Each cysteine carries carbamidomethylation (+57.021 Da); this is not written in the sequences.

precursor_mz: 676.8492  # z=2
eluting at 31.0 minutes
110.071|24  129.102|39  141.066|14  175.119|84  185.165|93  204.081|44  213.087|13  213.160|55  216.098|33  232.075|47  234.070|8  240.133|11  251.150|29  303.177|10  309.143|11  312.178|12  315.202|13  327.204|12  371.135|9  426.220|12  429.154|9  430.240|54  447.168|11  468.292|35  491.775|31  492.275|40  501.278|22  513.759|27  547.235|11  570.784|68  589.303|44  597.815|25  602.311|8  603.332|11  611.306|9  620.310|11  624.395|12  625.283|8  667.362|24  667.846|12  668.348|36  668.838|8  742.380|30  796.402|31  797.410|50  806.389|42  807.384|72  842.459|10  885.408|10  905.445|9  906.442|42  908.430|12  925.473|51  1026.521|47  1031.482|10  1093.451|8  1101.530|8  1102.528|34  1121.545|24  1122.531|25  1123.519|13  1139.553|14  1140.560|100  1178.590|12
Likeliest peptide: IVNTQ(+0.98)EQLNHR (moderate); alternatively IVNTQEQ(+0.98)LNHR (very weak)
These differ only in where the modification sits.
Organism: Homo sapiens
Observed mass: 1351.684 Da
Fragment ions under the best match: 1140.560 = y9 | 185.165 = a2 | 175.119 = y1 | 570.784 = y9²⁺ | 213.160 = b2 | 668.348 = p-NH3²⁺ | 796.402 = y6 | 513.759 = y8²⁺ | 1122.531 = y9-H2O | 667.362 = y5 | 110.071 = imm H | 1123.519 = y9-NH3 | 312.178 = y2 | 426.220 = y3 | 327.204 = b3 | 908.430 = y7-NH3 | 667.846 = p-H2O²⁺ | 1178.590 = b10 | 620.310 = y10²⁺ | 611.306 = y10-H2O²⁺

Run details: The sample originates from Homo sapiens. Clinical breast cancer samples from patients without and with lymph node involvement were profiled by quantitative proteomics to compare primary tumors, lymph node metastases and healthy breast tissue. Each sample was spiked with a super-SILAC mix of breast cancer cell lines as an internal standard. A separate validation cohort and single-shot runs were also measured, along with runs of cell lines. Sample details: strain: MCF7; material: cell line. Protein cleavage by trypsin. Peptides were fragmented with HCD.